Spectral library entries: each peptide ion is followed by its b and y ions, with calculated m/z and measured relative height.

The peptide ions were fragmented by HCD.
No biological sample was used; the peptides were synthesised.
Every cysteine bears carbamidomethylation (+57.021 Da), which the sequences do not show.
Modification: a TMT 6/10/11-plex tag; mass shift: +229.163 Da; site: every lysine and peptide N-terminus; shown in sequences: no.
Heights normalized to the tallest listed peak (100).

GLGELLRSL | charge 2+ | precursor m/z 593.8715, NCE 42
> 132.10 7 "y1"
> 219.13 14 "y2"
> 287.19 18 "b1"
> 375.24 8 "y3"
> 400.28 13 "b2"
> 457.30 15 "b3"
> 484.81 22 "b7^2"
> 488.32 10 "y4"
> 528.32 7 "b8^2"
> 586.34 100 "b4"
> 601.40 16 "y5"
> 699.42 65 "b5"
> 730.45 2 "y6"
> 787.47 10 "y7"
> 812.51 17 "b6"
> 900.55 6 "y8"

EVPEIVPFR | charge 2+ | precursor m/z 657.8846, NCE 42
> 175.12 11 "y1"
> 359.21 100 "b1"
> 419.24 10 "y3"
> 458.28 69 "b2"
> 518.31 19 "y4"
> 555.33 4 "b3"
> 631.39 30 "y5"
> 684.38 67 "b4"
> 760.44 2 "y6"
> 857.49 28 "y7"
> 956.56 13 "y8"

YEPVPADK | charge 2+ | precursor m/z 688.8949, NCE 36
> 330.20 6 "y4^2"
> 376.28 63 "y1"
> 393.23 34 "b1"
> 491.30 9 "y2"
> 522.28 81 "b2"
> 562.34 3 "y3"
> 619.33 16 "b3"
> 659.39 100 "y4"
> 718.40 40 "b4"
> 758.46 6 "y5"
> 855.51 62 "y6"
> 886.49 3 "b6"
> 984.56 9 "y7"
> 1001.51 24 "b7"